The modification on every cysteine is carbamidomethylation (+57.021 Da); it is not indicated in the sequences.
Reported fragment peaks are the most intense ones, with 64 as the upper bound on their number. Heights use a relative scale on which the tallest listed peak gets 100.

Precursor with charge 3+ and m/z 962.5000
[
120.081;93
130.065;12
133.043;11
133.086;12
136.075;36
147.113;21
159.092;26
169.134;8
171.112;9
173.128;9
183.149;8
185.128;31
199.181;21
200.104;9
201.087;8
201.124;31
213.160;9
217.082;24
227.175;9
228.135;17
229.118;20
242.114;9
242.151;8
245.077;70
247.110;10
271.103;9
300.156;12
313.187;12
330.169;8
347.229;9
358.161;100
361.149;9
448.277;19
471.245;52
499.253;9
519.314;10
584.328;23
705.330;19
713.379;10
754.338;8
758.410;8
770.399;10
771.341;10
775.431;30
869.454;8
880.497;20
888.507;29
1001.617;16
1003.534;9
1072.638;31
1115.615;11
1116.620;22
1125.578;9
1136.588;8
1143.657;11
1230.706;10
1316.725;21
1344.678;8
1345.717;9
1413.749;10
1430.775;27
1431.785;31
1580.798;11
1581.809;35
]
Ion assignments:
mz,ion
147.113,y1
173.128,int. TV-28
185.128,int. AL
199.181,int. LI-28
200.104,int. QA
201.124,int. TV
213.160,int. LV
217.082,a2
227.175,int. LI
229.118,int. DI
242.151,int. IQ
245.077,b2
300.156,int. LEG
330.169,a3
347.229,y3
358.161,b3
448.277,y4
471.245,b4
519.314,y5
584.328,b5
713.379,b6
758.410,y7-17
770.399,b7
775.431,y7
888.507,y8
1072.638,y10
1230.706,y12
1431.785,y14
Best hit: DELILEGN(deam)DIELVSNSAALIQQATTVK, fairly high / DELILEGNDIELVSNSAALIQQATTVK via the M+1 peak, very low
Monoisotopic mass: 2884.4917 Da
Error: -4.7 ppm
Bonds covered: 15 of 26
Organism: Homo sapiens
Observed mass: 2884.478 Da

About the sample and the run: Species sampled: Homo sapiens. Conditions of this sample: material: cells; time: 32 h chase. The proteins had been digested by trypsin. Ions fragmented via HCD.